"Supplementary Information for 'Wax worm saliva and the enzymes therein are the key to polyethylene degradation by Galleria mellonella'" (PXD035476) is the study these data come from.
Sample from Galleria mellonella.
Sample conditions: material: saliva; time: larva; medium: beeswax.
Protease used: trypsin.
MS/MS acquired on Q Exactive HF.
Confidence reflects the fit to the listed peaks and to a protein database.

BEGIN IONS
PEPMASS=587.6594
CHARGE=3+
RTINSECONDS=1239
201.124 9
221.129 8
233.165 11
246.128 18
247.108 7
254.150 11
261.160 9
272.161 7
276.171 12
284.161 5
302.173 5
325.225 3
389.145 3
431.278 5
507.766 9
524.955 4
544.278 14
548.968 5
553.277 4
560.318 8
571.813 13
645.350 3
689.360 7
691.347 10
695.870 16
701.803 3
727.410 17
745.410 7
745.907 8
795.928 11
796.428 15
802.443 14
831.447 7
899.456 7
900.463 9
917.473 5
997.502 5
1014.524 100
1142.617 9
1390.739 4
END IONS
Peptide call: VATVTFKPDLEEQKR
Confidence: very strong
Calculated mass: 1759.9468 Da
Precursor error: +5.4 ppm
Explained intensity: 71%
Observed mass: 1759.956 Da
Fragment matches: y(3) (431.28) | y(4) (560.32) | y(5) (689.36) | y(6) (802.44) | y(7) (917.47) | y(8) (1014.52) | y(8)++ (507.77) | y(9) (1142.62) | y(9)++ (571.81) | y(10)++ (645.35) | y(11) (1390.74) | y(11)++ (695.87) | y(12)++ (745.41) | y(13)++ (795.93) | y(14)++ (831.45) | b(3) (272.16) | y(7)-H2O (899.46) | y(8)-NH3 (997.50) | b(3)-H2O (254.15) | int. TV (201.12) | int. FK (276.17) | int. TVT-H2O (284.16) | int. TVT (302.17) | y(12)++ M+1 (745.91) | y(13)++ M+1 (796.43)